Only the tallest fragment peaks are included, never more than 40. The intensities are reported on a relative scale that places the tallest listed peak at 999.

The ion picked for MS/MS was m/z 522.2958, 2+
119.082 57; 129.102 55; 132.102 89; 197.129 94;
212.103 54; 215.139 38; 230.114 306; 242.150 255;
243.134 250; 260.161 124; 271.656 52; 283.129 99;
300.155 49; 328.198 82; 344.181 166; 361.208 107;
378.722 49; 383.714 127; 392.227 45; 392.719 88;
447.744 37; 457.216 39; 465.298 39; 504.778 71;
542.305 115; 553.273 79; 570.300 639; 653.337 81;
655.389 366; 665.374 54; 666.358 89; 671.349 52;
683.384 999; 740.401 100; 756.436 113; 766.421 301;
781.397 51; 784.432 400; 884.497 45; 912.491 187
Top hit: QRDGIITQL
Reliability: almost certain, 99%
Mods: none | Precursor mass error: -0.1 ppm | Intensity explained: 85% | Bond coverage: 5 of 8 | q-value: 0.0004 | Taxon: Homo sapiens
Interpreted peaks:
119.082 57 n/a; 129.102 55 n/a; 132.102 89 y1; 197.129 94 internal-IT-H2O;
212.103 54 internal-TQ-H2O; 215.139 38 internal-IT; 230.114 306 internal-TQ; 242.150 255 y2-H2O;
243.134 250 y2-NH3; 260.161 124 y2; 271.656 52 n/a; 283.129 99 n/a;
300.155 49 n/a; 328.198 82 n/a; 344.181 166 y3-NH3; 361.208 107 y3;
378.722 49 n/a; 383.714 127 b7-H2O^2+; 392.227 45 n/a; 392.719 88 b7^2+;
447.744 37 b8-H2O^2+; 457.216 39 b4; 465.298 39 n/a; 504.778 71 n/a;
542.305 115 a5; 553.273 79 b5-NH3; 570.300 639 b5; 653.337 81 n/a;
655.389 366 a6; 665.374 54 b6-H2O; 666.358 89 b6-NH3; 671.349 52 n/a;
683.384 999 b6; 740.401 100 n/a; 756.436 113 a7; 766.421 301 b7-H2O;
781.397 51 n/a; 784.432 400 b7; 884.497 45 a8; 912.491 187 b8

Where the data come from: Source species: Homo sapiens. The samples were not digested with a protease. Instrument used: Orbitrap Fusion Lumos. Fragmentation used: HCD.